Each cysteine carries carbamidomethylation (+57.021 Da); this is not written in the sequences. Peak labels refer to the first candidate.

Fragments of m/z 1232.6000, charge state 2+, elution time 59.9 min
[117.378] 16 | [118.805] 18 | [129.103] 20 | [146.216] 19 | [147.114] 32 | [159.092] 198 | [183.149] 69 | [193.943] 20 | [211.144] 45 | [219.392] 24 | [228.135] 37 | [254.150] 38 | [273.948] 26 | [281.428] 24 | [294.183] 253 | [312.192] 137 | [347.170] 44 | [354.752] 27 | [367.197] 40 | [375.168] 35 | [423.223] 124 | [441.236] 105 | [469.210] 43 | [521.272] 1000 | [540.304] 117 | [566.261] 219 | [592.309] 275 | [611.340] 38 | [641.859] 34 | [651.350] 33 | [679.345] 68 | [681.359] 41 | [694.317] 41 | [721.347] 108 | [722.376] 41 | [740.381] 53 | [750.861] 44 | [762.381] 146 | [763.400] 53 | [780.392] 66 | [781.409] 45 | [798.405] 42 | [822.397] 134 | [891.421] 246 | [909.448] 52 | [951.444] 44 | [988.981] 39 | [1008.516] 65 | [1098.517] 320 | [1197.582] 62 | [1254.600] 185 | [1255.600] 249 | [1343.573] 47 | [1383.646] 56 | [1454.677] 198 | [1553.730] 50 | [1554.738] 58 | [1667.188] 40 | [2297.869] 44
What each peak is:
147.114  y(1) +K
367.197  y(3) +GY
521.272  y(5) +PG
592.309  y(6) +A
721.347  y(7) +E
822.397  y(8) +T
951.444  y(9) +E
1098.517  y(10) +F
1197.582  y(11) +V
1254.600  y(12) +G
1383.646  y(13) +E
1454.677  y(14) +A
1553.730  y(15) +V
681.359  b(5)
129.103  y(1)-H2O
988.981  y(19)-NH3 2+
183.149  int PL-CO
211.144  int PL
294.183  int PLT-H2O
312.192  int PLT
375.168  int PGGY
441.236  int PLTE
540.304  int PLTEV
611.340  int PLTEVA
159.092  imm W
1255.600  y(12) iso1
1554.738  y(15) iso1
Leading candidate: [Acetyl]-LEWPLTEVAEGVFETEAPGGYK
Reliability: 0.99
Modified residues: acetylation on the N-terminus | Elemental formula: C114H166N24O37 | Monoisotopic mass: 2463.1846 Da | Precursor error: +0.4 ppm | Intensity explained: 68% | Source protein: Glyoxalase domain-containing protein 4 (GLOD4, Q9HC38) | Position in protein: 118-139 | Neutral mass: 2463.185 Da | Order not fixed by the main ion series: L1-L5, T6-E7, P18-G19, G20-Y21

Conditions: Organism of origin: Homo sapiens. Digestion protease: trypsin. Tandem mass spectra were obtained by HCD.